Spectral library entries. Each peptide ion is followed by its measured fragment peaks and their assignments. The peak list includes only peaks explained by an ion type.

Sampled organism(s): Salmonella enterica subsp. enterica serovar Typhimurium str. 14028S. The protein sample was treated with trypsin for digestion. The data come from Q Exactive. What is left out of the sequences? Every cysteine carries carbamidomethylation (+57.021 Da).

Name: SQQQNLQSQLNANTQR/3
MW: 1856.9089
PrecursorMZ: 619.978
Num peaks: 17
175.119 87 y1
198.087 58 b2-H2O
216.099 239 b2
326.147 52 b3-H2O
344.157 101 b3
356.191 69 internal-QNL
404.224 94 y3
518.265 194 y4
586.259 231 b5
589.307 309 y5
686.320 91 y6-NH3
699.342 169 b6
703.345 999 y6
799.407 77 y7-NH3
816.435 596 y7
944.494 135 y8
1031.525 471 y9
Confidence in the match: secure, 99%